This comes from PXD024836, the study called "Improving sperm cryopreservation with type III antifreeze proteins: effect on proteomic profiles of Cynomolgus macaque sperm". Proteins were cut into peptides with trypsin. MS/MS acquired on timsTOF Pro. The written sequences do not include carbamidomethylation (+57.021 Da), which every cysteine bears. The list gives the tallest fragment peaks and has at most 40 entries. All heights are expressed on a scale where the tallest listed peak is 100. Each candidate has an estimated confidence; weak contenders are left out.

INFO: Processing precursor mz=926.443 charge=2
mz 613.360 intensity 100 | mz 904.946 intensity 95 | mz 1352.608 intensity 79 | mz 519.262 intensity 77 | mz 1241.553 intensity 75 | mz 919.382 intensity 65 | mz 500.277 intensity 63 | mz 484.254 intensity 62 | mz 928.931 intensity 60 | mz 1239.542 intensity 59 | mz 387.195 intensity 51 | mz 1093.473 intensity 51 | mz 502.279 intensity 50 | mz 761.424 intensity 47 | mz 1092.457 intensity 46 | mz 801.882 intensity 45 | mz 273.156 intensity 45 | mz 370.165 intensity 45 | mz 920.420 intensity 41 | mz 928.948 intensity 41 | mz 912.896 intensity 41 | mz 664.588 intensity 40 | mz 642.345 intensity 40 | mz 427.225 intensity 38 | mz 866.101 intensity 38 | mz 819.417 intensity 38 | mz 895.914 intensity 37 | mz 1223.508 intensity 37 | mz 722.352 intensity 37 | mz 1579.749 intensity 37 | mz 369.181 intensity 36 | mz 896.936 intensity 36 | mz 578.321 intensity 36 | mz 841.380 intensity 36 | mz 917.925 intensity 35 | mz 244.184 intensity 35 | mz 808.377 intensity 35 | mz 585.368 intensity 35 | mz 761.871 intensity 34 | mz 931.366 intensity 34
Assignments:
ion	m/z
y4	519.262
y9	1092.457
y10 +F	1239.542
y11 +L	1352.608
y13 +NL	1579.749
b2 +TK[Carbamyl]	273.156
b3 +N	387.195
b4 +L	500.277
b5 +L	613.360
b3-H2O	369.181
b3-NH3	370.165
a5	585.368
p-NH3 2+	917.925
ID: TK[Carbamyl]NLLFNDNTECLAR
Estimated probability: 0.30
Alternative assignments: [Carbamyl]-TKNLLFNDNTECLAR 0.05
The fragments leave the site open.